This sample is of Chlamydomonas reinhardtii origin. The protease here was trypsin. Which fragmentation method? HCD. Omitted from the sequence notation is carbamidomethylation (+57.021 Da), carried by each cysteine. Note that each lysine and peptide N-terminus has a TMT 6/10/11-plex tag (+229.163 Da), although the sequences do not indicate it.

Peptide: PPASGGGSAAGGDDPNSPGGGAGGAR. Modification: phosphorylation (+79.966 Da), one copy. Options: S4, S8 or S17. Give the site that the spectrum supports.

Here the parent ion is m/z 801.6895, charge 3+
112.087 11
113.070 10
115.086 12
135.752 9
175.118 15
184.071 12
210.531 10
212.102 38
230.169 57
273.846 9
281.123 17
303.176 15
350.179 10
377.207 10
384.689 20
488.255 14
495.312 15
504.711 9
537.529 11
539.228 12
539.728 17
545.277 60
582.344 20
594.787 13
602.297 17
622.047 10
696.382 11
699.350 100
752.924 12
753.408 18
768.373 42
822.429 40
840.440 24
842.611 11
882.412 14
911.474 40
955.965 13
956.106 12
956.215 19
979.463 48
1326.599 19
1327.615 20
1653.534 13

There is a fit between b8 at 840.440, b9 at 911.474 and b14 at 1326.599 and S17, and none between b8 at 840.440, b9 at 911.474 and b14 at 1326.599 and S8. Agreement with b4 at 582.344, b8 at 840.440 and b9 at 911.474 is found for S17 but not for S4. The site is S17, that is, PPASGGGSAAGGDDPNS[+79.9663]PGGGAGGAR.

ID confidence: 99%
What each peak is: 175.12 (y1 +R), 303.18 (y3 +GA), 488.26 (y6 +GAG), 545.28 (y7 +G), 602.30 (y8 +G), 699.35 (y9 +P), 350.18 (y9²⁺), 539.23 (y12²⁺ +PNS[+79.9663]), 495.31 (b3 +PPA), 582.34 (b4 +S), 696.38 (b6 +GG), 753.41 (b7 +G), 840.44 (b8 +S), 911.47 (b9 +A), 1326.60 (b14), 768.37 (y10-H3PO4), 384.69 (y10-H3PO4²⁺), 882.41 (y11-H3PO4), 979.46 (y12-H3PO4), 822.43 (b8-H2O), 212.10 (internal-PN), 112.09 (imm(R-NH3)), 230.17 (whole tag)